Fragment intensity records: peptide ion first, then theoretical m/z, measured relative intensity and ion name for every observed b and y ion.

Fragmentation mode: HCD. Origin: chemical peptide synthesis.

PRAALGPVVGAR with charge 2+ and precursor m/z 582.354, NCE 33
175.1190 <62> (y1)
254.1611 <57> (b2)
303.1775 <7> (y3)
325.1983 <8> (b3)
332.2005 <12> (b7++)
381.7347 <6> (b8++)
396.2354 <9> (b4)
402.2459 <4> (y4)
431.2689 <5> (b9++)
459.7796 <6> (b10++)
509.3195 <11> (b5)
533.8276 <20> (y11++)
566.3409 <20> (b6)
598.3671 <19> (y6)
655.3886 <50> (y7)
762.4621 <37> (b8)
768.4727 <26> (y8)
839.5098 <32> (y9)
861.5305 <26> (b9)
910.5469 <100> (y10)
918.5519 <11> (b10)
989.5891 <28> (b11)

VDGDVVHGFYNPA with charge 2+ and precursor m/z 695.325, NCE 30
187.1077 <100> (y2)
215.1026 <5> (b2)
272.1241 <1> (b3)
301.1506 <5> (y3)
387.1510 <5> (b4)
486.2195 <3> (b5)
585.2878 <1> (b6)
602.2751 <1> (b11++)
722.3468 <8> (b7)
779.3682 <4> (b8)
805.3628 <2> (y7)
926.4366 <10> (b9)
1089.5000 <10> (b10)
1175.5480 <4> (y11)
1203.5430 <30> (b11)
1290.5750 <1> (y12)

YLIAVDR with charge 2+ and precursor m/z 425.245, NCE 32
175.1190 <31> (y1)
277.1547 <21> (b2)
290.1459 <3> (y2)
389.2143 <13> (y3)
460.2514 <55> (y4)
573.3355 <100> (y5)
686.4196 <15> (y6)